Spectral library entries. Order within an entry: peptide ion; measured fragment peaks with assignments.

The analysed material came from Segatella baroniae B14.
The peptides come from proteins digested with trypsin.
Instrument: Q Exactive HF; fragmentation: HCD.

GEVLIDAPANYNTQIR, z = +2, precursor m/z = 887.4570
129.102 2
136.076 4 immonium Y
140.285 2
141.066 2
143.118 2
147.113 2
159.076 4 a2
171.112 3
175.119 5 y1
185.164 3 internal VL-CO
187.071 17 b2
199.180 4 internal LI-CO
212.103 4 internal TQ-H2O
213.159 5 internal VL
215.139 2
227.175 2 internal LI
229.117 4 internal EV
230.113 7 internal TQ
235.144 5
242.149 3 internal QI
255.132 2
258.109 2
258.144 6 a3
263.138 3
286.139 52 b3
288.202 2 y2
294.181 3
297.191 3
300.155 6 internal IDA
312.154 2
325.186 3 internal TQI-H2O
342.202 6 internal EVL
343.199 2 internal TQI
354.203 5
357.176 3
365.221 2
371.230 8 a4
373.134 4
381.213 2 b4-H2O
399.224 25 b4
408.227 2
413.239 3 internal LIDA
416.258 2 y3
425.241 2
426.238 3
441.265 1
454.190 2
467.286 2
468.247 2
470.260 2
472.203 7
476.249 3
484.313 3 a5
486.217 3
494.259 20
496.239 4
512.308 4 b5
514.250 2
517.313 2 y4
538.777 8 y9^2
540.270 2
554.289 2
557.294 3
563.281 2
567.277 3
574.296 2 y10^2
585.287 10
599.307 1
617.337 5
631.354 5 y5
683.333 2
698.375 2 b7
716.409 2
794.415 6 y6
817.451 2
820.385 2
839.426 2
908.456 6 y7
918.500 3
979.495 6 y8
1019.547 4
1048.493 2
1054.515 5
1059.520 4 y9-NH3
1076.547 100 y9
1090.567 2
1130.554 2 y10-NH3
1135.527 3
1147.583 34 y10
1153.582 3
1205.608 2
1244.599 1 y11-H2O
1245.589 3 y11-NH3
1262.610 56 y11
1266.662 2
1363.678 2
1364.652 3
1375.694 20 y12
1488.773 4 y13
1510.753 2
ID confidence: 0.99

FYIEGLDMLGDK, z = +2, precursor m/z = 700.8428
101.072 3
102.055 4 immonium E
120.081 49 immonium F
129.102 43 y1-H2O
130.066 4
130.087 3 y1-NH3
136.076 56 immonium Y
147.113 7 y1
157.098 4
159.092 4
173.128 6
175.087 11
175.119 3
185.092 15
197.129 3
200.103 8
201.124 4
215.139 47
219.134 7
226.155 5
229.118 3
242.151 7
242.185 7
243.134 43
248.160 8
249.160 9
255.077 3
262.114 5
262.142 3 y2
270.160 3
272.103 4
277.156 3
283.144 100 a2
286.139 5 internal GLD
288.171 3
290.113 19
298.153 3
300.156 5 internal IEG
311.139 53 b2
313.187 31
316.187 59
319.161 16 y3
330.166 12
341.184 3
383.135 4
385.186 3
397.170 4
398.276 4
401.144 6
403.199 7
417.177 4 internal GLDM
419.155 6
424.216 4
426.213 5
426.272 15
432.246 15 y4
444.282 56
482.311 7
496.222 3
497.251 8
514.226 8
527.309 20
531.260 4
532.241 10
546.221 4
557.367 9
563.287 17 y5
566.274 4
584.284 6
585.271 3
602.292 10
610.335 5
627.315 3
628.406 16
645.325 4
659.310 5
660.306 3 y6-H2O
678.310 13 y6
679.325 3
697.363 3
713.326 5
715.381 6
731.331 4
738.450 8
739.437 17
756.463 15
791.397 6 y7
826.411 4
844.421 6
848.419 44 y8
869.545 13
881.489 5
899.532 5
959.452 12 y9-H2O
977.461 42 y9
1053.604 3
1090.545 44 y10
1158.653 11
1253.608 4 y11
1287.695 4
ID confidence: 0.99

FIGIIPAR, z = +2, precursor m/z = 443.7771
69.070 2
69.598 4
70.066 6 immonium P
72.081 8
74.061 1
84.045 2
84.081 4
86.097 66 immonium L/I
87.056 2
101.071 1
102.055 1
107.050 1
112.087 1 immonium R-NH3
115.087 1
116.071 1
120.081 73 immonium F
129.102 5
130.065 12
130.086 2
132.081 10
136.075 6
143.118 3 internal IG-CO
144.081 2
147.113 4
156.080 3
156.592 1
157.133 2
158.092 3 y1-NH3
159.091 35
160.076 2
167.081 2
169.097 2 internal PA
170.060 38
171.112 2 internal IG
173.128 1
175.119 22 y1
185.092 4
185.164 2
186.123 1
187.087 2
199.086 1
201.123 2
213.159 1
219.149 1
226.082 1
233.164 74 a2
235.107 1
242.186 1
243.108 2
244.155 1
247.143 1
248.106 2
250.122 3
257.160 4
260.107 4
260.197 5
261.159 11 b2
263.100 2
274.187 3
277.133 3
279.097 1
280.165 4
283.176 1
284.197 2 internal IGI
298.176 3
305.128 13
318.181 9 b3
322.155 6
326.182 15 y3-NH3
329.218 2
333.121 3
343.208 16 y3
344.156 1
347.228 4
357.212 2
375.235 2
403.272 2
404.228 1
421.255 19
426.166 2
426.272 4
430.139 1
434.701 4
439.265 2 y4-NH3
456.292 16 y4
519.261 1
536.282 24
569.376 5 y5
609.371 1 y6-NH3
626.397 100 y6
699.345 19
739.341 1
739.483 4 y7
754.346 2
ID confidence: 0.99

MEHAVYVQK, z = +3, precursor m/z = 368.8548
84.045 30 immonium E-H2O
84.081 42 immonium K-NH3
86.097 8
91.055 3
101.071 24 immonium Q
101.108 2 immonium K
102.055 6 immonium E
104.053 69 immonium M
110.072 31 immonium H
117.103 6
119.049 4
129.066 5
129.102 52 y1-H2O
130.086 23 y1-NH3
136.076 100 immonium Y
143.118 7 internal AV-CO
147.076 3
147.113 33 y1
156.077 3
166.061 4
171.113 2 internal AV
175.119 3
176.082 2
181.108 2 internal HA-CO
199.579 2 b3^2
209.104 12 internal HA
211.110 4
221.104 16
221.129 2
222.124 3
228.134 18 internal VQ
233.096 2 a2
235.144 22 internal VY-CO
239.114 4 internal EH-CO
239.150 13
240.134 18
246.632 28
249.098 30 internal EH-H2O
250.078 4
257.161 35 y2-H2O
258.144 61 y2-NH3
262.121 3
263.139 14 internal VY
267.109 29 internal EH
269.155 4 y4^2
270.633 24
275.171 34 y2
277.093 4
290.161 2
292.142 2
295.103 3
308.171 5 internal HAV
320.135 15 internal EHA-H2O
333.121 3
334.176 8 internal AVY
338.145 15 internal EHA
339.203 6
348.131 2
350.146 11
352.164 4
366.140 14
374.240 37 y3
380.138 6 b3-H2O
381.122 4
391.204 16
398.149 44 b3
403.175 2
404.156 8
409.218 8
419.204 15
421.183 28
422.737 15 y7^2
433.246 3 internal AVYV
437.214 9 internal EHAV
441.191 8 a4
447.196 3
452.161 3
469.186 32 b4
469.739 4
471.236 2 internal HAVY
478.254 10 y8-H2O^2
487.258 5 y8^2
503.224 7
520.260 7
537.304 48 y4
540.259 5 a5
551.232 2
554.274 2
568.255 21 b5
570.309 2
572.290 2
582.268 9
600.277 9
636.373 10 y5
681.339 2
683.318 2
690.385 3 y6-NH3
699.349 7
707.409 22 y6
731.320 9 b6
ID confidence: 0.99